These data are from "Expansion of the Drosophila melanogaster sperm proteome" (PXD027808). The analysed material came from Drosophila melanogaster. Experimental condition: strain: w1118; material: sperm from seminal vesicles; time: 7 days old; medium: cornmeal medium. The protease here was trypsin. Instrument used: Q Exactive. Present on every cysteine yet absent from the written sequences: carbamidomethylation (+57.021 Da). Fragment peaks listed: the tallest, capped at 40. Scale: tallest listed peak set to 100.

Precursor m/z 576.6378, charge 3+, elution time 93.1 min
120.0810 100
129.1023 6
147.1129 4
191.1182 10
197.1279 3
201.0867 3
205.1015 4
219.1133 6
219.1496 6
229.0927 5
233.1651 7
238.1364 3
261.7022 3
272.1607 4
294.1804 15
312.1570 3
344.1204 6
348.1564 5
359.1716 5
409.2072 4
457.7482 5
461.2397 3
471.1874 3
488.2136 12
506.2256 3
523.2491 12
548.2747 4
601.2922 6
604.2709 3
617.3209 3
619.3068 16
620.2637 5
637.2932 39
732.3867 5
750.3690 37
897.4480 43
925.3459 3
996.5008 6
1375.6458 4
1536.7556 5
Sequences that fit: {"FAELSAIVFLNNDFK": 0.99}
Modified residues: none | Precursor mass error: -0.8 ppm | Explained intensity: 83% | Bonds covered: 13 of 14 | Protein match: AT28824p (Pgm2a, Q86NU8) | Taxon: Drosophila melanogaster | Precursor neutral mass: 1726.892 Da
Fragment ions:
imm. F 120.08
y7 897.45
y5 637.29
y6 750.37
b6 619.31
y2 294.18
y4 523.25
a2 191.12
int NND 344.12
b6-H2O 601.29
y8 996.50
b2 219.11
y1-H2O 129.10
int NN 229.09
b7 732.39
y5-NH3 620.26
b3 348.16
y1 147.11
b5 548.27
y3 409.21
int LSA 272.16
y4-NH3 506.23
int AE 201.09
b4 461.24